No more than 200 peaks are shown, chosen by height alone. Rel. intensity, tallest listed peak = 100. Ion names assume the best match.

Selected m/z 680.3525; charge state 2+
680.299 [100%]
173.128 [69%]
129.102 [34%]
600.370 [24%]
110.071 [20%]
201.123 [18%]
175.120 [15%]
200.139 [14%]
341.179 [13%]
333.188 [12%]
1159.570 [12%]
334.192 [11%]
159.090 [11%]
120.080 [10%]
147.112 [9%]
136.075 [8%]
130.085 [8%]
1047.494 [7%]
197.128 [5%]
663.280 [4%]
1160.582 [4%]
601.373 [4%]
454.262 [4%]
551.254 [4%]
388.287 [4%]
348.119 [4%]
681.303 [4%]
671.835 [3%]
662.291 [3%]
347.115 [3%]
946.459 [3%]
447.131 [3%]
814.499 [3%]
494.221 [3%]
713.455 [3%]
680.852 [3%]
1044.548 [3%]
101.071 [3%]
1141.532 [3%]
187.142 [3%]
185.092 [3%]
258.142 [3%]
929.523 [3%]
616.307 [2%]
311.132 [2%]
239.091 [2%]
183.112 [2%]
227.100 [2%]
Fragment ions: 147.112 y1 +K; 388.287 y3 +KL; 600.370 y5 +PD; 713.455 y6 +L; 814.499 y7 +T; 929.523 y8 +D; 1044.548 y9 +D; 1159.570 y10 +D; 201.123 b2 +SI; 129.102 y1-H2O; 130.085 y1-NH3; 183.112 b2-H2O; 173.128 a2; 671.835 p-NH3++; 341.179 internal-PDK; 447.131 internal-DDDT; 454.262 internal-LPDK; 601.373 y5 M+1; 1160.582 y10 M+1
Top candidate: SIDDDTLPDKLK, probability 0.99
PTMs: none; Elemental formula: C58H98N14O23; Calculated mass: 1358.6929 Da; Precursor error: -1.8 ppm; Explained intensity: 46%; Bond coverage: 8 of 11; Protein match: Calx-beta domain-containing protein (DPMN_033043, A0A9D4M330); Species: Dreissena polymorpha; Measured neutral mass: 1358.690 Da

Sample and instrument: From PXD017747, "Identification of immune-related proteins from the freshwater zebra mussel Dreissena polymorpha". Derived from Dreissena polymorpha. The proteins had been digested by trypsin. The instrument used was Q Exactive HF.